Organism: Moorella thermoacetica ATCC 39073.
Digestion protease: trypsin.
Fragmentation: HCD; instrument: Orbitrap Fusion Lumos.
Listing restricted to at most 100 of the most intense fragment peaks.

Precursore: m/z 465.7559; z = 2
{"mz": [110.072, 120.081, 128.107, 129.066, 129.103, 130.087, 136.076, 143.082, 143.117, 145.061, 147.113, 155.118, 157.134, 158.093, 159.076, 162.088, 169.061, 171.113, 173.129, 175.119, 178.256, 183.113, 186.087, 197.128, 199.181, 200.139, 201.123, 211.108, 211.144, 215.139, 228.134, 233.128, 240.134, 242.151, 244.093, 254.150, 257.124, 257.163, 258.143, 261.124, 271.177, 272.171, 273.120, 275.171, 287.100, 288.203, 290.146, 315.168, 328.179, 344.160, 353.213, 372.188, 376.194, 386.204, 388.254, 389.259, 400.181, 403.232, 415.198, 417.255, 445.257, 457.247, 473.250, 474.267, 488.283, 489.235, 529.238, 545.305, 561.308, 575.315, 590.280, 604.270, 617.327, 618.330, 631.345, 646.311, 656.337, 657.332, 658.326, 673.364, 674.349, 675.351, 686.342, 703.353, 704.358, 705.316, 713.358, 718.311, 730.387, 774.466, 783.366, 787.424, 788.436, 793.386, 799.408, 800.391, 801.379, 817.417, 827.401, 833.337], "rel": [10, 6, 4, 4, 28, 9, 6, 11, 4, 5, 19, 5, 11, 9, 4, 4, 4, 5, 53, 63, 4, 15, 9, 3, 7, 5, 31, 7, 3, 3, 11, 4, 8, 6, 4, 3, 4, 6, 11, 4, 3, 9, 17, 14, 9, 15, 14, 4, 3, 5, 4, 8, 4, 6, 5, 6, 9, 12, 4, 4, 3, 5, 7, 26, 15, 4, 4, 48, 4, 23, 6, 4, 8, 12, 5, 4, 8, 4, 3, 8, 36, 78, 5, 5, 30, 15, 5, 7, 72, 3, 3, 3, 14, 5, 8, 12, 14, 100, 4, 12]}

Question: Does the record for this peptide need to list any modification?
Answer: No reportable modification.

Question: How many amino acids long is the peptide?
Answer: The peptide is 9 residues long.

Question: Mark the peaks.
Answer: y1+ = 175.12 | y2+ = 290.15 | y3+ = 403.23 | y4+ = 474.27 | y5+ = 545.31 | y6+ = 673.36 | y7+ = 730.39 | y8+ = 817.42 | b2+ = 201.12 | b3+ = 258.14 | b4+ = 386.20 | y1-NH3+ = 158.09 | y2-NH3+ = 273.12 | y6-NH3+ = 656.34 | y6-H2O++ = 328.18 | y7-NH3+ = 713.36 | y8-H2O+ = 799.41 | y8-NH3+ = 800.39 | b2-H2O+ = 183.11 | b3-H2O+ = 240.13 | a2+ = 173.13 | int AA = 143.08 | int SG = 145.06 | int GQ = 186.09 | int GQA = 257.12 | int SGQA = 344.16

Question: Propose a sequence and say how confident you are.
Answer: ISGQAALDR
Estimated confidence: 99%

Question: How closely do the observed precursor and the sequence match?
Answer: The calculated m/z equals 465.7538; accordingly, the error equals +4.5 ppm.

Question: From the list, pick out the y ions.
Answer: y1, y2, y3, y4, y5, y6, y7 and y8.

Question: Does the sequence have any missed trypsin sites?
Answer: None were missed.